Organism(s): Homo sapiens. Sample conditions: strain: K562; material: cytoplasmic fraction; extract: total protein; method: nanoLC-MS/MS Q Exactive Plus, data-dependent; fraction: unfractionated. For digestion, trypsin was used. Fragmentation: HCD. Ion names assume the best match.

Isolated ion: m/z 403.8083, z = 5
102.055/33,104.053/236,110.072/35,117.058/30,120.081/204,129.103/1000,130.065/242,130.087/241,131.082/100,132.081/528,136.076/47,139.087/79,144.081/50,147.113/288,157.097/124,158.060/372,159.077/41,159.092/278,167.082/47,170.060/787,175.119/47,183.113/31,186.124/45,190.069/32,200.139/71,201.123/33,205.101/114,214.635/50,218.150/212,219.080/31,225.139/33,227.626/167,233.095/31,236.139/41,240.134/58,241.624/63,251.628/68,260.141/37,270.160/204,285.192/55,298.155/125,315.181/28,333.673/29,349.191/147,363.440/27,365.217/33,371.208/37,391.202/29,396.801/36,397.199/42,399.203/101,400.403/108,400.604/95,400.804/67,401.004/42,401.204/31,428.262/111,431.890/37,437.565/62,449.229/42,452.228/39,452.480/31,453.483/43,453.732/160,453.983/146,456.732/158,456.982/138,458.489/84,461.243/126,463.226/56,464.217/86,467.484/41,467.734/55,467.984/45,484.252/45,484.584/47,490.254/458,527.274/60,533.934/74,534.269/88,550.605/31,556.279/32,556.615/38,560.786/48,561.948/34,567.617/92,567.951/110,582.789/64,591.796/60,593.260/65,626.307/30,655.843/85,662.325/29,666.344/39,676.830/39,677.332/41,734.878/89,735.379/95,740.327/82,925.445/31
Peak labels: 129.103: y1-18; 490.254: y13^3+; 147.113: y1; 159.092: imm W; 130.087: y1-17; 104.053: imm M; 218.150: y2; 120.081: imm F; 349.191: y3; 461.243: y12^3+; 298.155: b2-17; 567.951: y15^3+ 13C; 400.403: precursor-17^5+; 399.203: b3-17; 400.604: precursor-17^5+ 13C; 735.379: y13^2+ 13C; 567.617: y15^3+; 734.878: y13^2+; 534.269: y14^3+ 13C; 464.217: y4; 655.843: y11^2+; 740.327: y6; 533.934: y14^3+; 200.139: y2-18; 400.804: precursor-17^5+ 13C2; 593.260: y5; 582.789: y10-18^2+; 437.565: y11^3+; 527.274: y9^2+; 591.796: y10^2+; 463.226: y8^2+; 401.004: precursor-17^5+ 13C3; 556.615: b14^3+ 13C; 201.123: y2-17; 102.055: imm E; 556.279: b14^3+; 925.445: y8; 315.181: b2
First choice: WKTMSAKEKGKFEDMAK (confidence 99%)
Mods: none
Chemical formula: C89H143N23O26S2
Calculated monoisotopic mass: 2014.0016 Da
Precursor mass error: +1.7 ppm
Share of listed intensity explained: 49%
Backbone bonds with an ion: 14 of 16